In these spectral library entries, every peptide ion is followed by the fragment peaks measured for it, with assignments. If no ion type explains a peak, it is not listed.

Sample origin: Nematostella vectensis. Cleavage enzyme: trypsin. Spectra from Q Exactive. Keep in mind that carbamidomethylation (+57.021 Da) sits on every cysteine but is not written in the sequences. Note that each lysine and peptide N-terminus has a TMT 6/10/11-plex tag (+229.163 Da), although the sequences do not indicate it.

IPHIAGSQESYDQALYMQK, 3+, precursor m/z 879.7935
101.071 : 16.05 [imm. Q] | 104.053 : 4.00 [imm. M] | 110.071 : 17.07 [imm. H] | 136.075 : 36.72 [imm. Y] | 172.107 : 2.94 [internal QA-CO] |
200.102 : 3.88 [internal QA] | 216.097 : 4.21 [internal SQ] | 223.107 : 5.93 [internal SY-CO] | 230.169 : 100.00 [cleaved tag] | 235.118 : 16.48 [internal PH] |
244.092 : 10.05 [internal DQ] | 251.101 : 4.51 [internal SY] | 258.107 : 3.12 [internal QE] | 279.097 : 3.85 [internal YD] | 313.186 : 3.07 [internal QAL] |
315.128 : 5.98 [internal DQA] | 315.258 : 16.54 [a1] | 343.253 : 61.33 [b1] | 345.139 : 3.94 [internal SQE] | 348.203 : 3.33 [internal PHI] |
376.274 : 68.55 [y1] | 402.161 : 3.36 [internal GSQE] | 407.155 : 3.39 [internal YDQ] | 440.306 : 5.47 [b2] | 487.306 : 11.91 [y2-NH3] |
504.332 : 54.59 [y2] | 549.368 : 15.03 [a3] | 577.364 : 71.04 [b3] | 635.372 : 76.56 [y3] | 662.452 : 14.06 [a4] |
690.447 : 37.57 [b4] | 761.485 : 33.59 [b5] | 798.434 : 82.47 [y4] | 818.505 : 20.07 [b6] | 887.527 : 16.06 [b7-H2O] |
905.538 : 19.34 [b7] | 911.519 : 38.26 [y5] | 920.467 : 3.24 [b15^2+] | 982.558 : 21.09 [y6] | 1005.600 : 4.77 [a8] |
1015.587 : 15.98 [b8-H2O] | 1033.596 : 26.22 [b8] | 1093.590 : 9.79 [y7-NH3] | 1110.615 : 7.05 [y7] | 1134.647 : 5.68 [a9] |
1162.637 : 44.17 [b9] | 1225.641 : 8.12 [y8] | 1231.658 : 30.91 [b10-H2O] | 1249.668 : 30.42 [b10] | 1384.740 : 3.78 [a11] |
1394.719 : 11.57 [b11-H2O] | 1412.731 : 5.90 [b11] | 1509.750 : 7.46 [b12-H2O] | 1527.758 : 39.60 [b12] | 1627.820 : 3.18 [a13] |
1637.804 : 6.24 [b13-H2O] | 1655.815 : 25.73 [b13] | 1709.836 : 6.94 [b14-NH3] | 1726.854 : 15.34 [b14]
Match probability: 0.99

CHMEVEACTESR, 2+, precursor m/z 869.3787
104.053 : 3.07 [imm. M] | 110.071 : 22.82 [imm. H] | 112.087 : 12.17 [imm. R-NH3] | 133.043 : 11.70 [imm. C(cam)] | 157.108 : 4.84 [y1-H2O] |
158.092 : 16.79 [y1-NH3] | 175.118 : 58.26 [y1] | 230.169 : 98.77 [cleaved tag] | 231.097 : 4.68 [internal TE] | 232.074 : 3.26 [internal AC] |
245.123 : 15.38 [y2-NH3] | 262.150 : 100.00 [y2] | 269.105 : 10.39 [internal HM] | 300.154 : 3.31 [internal VEA] | 362.204 : 57.89 [a1] |
380.138 : 4.93 [internal HME-H2O] | 390.199 : 95.15 [b1] | 391.128 : 3.16 [internal CTE] | 398.148 : 5.07 [internal HME] | 475.213 : 6.49 [y4-NH3] |
492.240 : 7.65 [y4] | 499.263 : 34.55 [a2] | 508.229 : 45.48 [b6^2+] | 527.258 : 61.30 [b2] | 534.742 : 3.76 [b7-H2O^2+] |
543.747 : 29.87 [b7^2+] | 623.763 : 3.55 [b8^2+] | 630.302 : 9.82 [a3] | 635.245 : 4.76 [y5-NH3] | 652.270 : 11.36 [y5] |
658.297 : 34.08 [b3] | 674.782 : 15.19 [y11^2+] | 723.306 : 56.86 [y6] | 738.802 : 3.68 [b10^2+] | 759.346 : 12.38 [a4] |
787.339 : 65.94 [b4] | 834.341 : 4.31 [y7-H2O] | 852.349 : 22.70 [y7] | 858.413 : 7.45 [a5] | 886.407 : 34.55 [b5] |
951.416 : 43.59 [y8] | 987.455 : 6.84 [a6] | 1015.450 : 49.96 [b6] | 1062.444 : 7.69 [y9-H2O] | 1080.458 : 48.32 [y9] |
1086.486 : 25.00 [b7] | 1211.498 : 68.94 [y10] | 1218.518 : 5.71 [a8] | 1246.524 : 8.53 [b8] | 1329.551 : 9.01 [b9-H2O] |
1348.557 : 66.15 [y11] | 1448.614 : 3.42 [a10] | 1458.593 : 3.72 [b10-H2O] | 1476.605 : 16.70 [b10]
Match probability: 0.99

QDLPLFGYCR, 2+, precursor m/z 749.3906
101.071 : 2.69 [imm. Q] | 112.087 : 8.40 [imm. R-NH3] | 120.080 : 26.83 [imm. F] | 133.043 : 12.30 [imm. C(cam)] | 136.075 : 34.47 [imm. Y] |
158.092 : 8.52 [y1-NH3] | 175.118 : 40.75 [y1] | 183.148 : 6.17 [internal LP-CO] | 205.096 : 1.80 [internal FG] | 211.143 : 6.42 [internal LP] |
230.169 : 68.70 [cleaved tag] | 318.122 : 23.43 [y2-NH3] | 324.100 : 4.15 [internal YC] | 330.232 : 13.49 [a1] | 335.148 : 4.61 [y2] |
358.210 : 2.32 [internal PLF] | 358.228 : 18.19 [b1] | 381.122 : 2.28 [internal GYC] | 473.254 : 100.00 [b2] | 481.184 : 5.58 [y3-NH3] |
498.212 : 2.46 [y3] | 538.206 : 4.64 [y4-NH3] | 555.232 : 7.89 [y4] | 558.344 : 6.16 [a3] | 569.309 : 2.57 [b3-NH3] |
578.296 : 3.25 [internal PLFGY] | 586.338 : 39.53 [b3] | 683.389 : 7.84 [b4] | 685.273 : 4.70 [y5-NH3] | 702.299 : 5.95 [y5] |
738.325 : 1.84 [internal PLFGYC] | 740.380 : 3.77 [precursor-H2O^2+] | 740.874 : 7.84 [precursor-NH3^2+] | 768.478 : 6.89 [a5] | 796.473 : 26.39 [b5] |
815.381 : 3.83 [y6] | 895.410 : 7.07 [y7-NH3] | 912.436 : 45.43 [y7] | 915.546 : 4.95 [a6] | 943.542 : 9.25 [b6] |
1000.560 : 22.30 [b7] | 1008.494 : 3.64 [y8-NH3] | 1025.519 : 67.82 [y8] | 1135.628 : 4.60 [a8] | 1140.544 : 19.23 [y9] |
1163.626 : 6.07 [b8]
Match probability: 0.99

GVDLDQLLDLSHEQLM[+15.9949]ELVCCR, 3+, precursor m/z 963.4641
101.070 : 9.72 [imm. Q] | 110.070 : 100.00 [imm. H] | 112.086 : 3.58 [imm. R-NH3] | 133.042 : 3.83 [imm. C(cam)] | 175.117 : 17.19 [y1] |
197.101 : 8.25 [internal SH-CO] | 201.121 : 5.77 [internal LS] | 207.085 : 4.03 [internal SH-H2O] | 225.095 : 14.50 [internal SH] | 229.116 : 9.75 [internal DL] |
230.167 : 19.80 [cleaved tag] | 239.111 : 6.52 [internal HE-CO] | 244.090 : 5.46 [internal DQ] | 249.095 : 3.30 [internal HE-H2O] | 267.105 : 14.72 [internal HE] |
287.188 : 7.54 [b1] | 318.119 : 6.41 [y2-NH3] | 335.145 : 9.36 [y2] | 342.198 : 6.79 [internal LLD] | 354.136 : 6.03 [internal SHE] |
358.261 : 4.86 [a2] | 377.152 : 4.63 [internal HEQ-H2O] | 386.255 : 10.58 [b2] | 395.163 : 4.98 [internal HEQ] | 467.220 : 4.46 [internal LSHE] |
478.148 : 10.46 [y3-NH3] | 482.193 : 5.44 [internal SHEQ] | 495.174 : 23.62 [y3] | 501.281 : 41.70 [b3] | 594.241 : 14.98 [y4] |
614.363 : 20.67 [b4] | 707.323 : 17.46 [y5] | 729.388 : 68.02 [b5] | 829.452 : 4.50 [a6] | 836.363 : 17.69 [y6] |
857.446 : 88.67 [b6] | 919.400 : 29.57 [y7-CH4SO] | 970.528 : 55.66 [b7] | 983.397 : 5.86 [y7] | 1032.483 : 21.20 [y8-CH4SO] |
1083.611 : 19.67 [b8] | 1096.484 : 6.07 [y8] | 1160.542 : 30.37 [y9-CH4SO] | 1198.637 : 56.74 [b9] | 1224.543 : 8.36 [y9] |
1289.583 : 36.62 [y10-CH4SO] | 1311.719 : 14.21 [b10] | 1353.583 : 7.53 [y10] | 1380.743 : 14.23 [b11-H2O] | 1398.751 : 17.76 [b11] |
1426.639 : 23.51 [y11-CH4SO] | 1490.637 : 6.59 [y11] | 1507.811 : 7.07 [a12] | 1513.670 : 17.15 [y12-CH4SO] | 1517.796 : 9.73 [b12-H2O] |
1535.807 : 4.75 [b12] | 1577.660 : 4.57 [y12] | 1626.745 : 6.49 [y13-CH4SO] | 1636.854 : 4.90 [a13] | 1664.849 : 17.48 [b13] |
1741.774 : 6.53 [y14-CH4SO] | 1764.912 : 5.30 [a14] | 1792.907 : 17.98 [b14] | 1905.981 : 8.62 [b15] | 1989.011 : 4.07 [b16-CH4SO] |
2118.061 : 3.89 [b17-CH4SO] | 2182.053 : 3.53 [b17]
Match probability: 0.90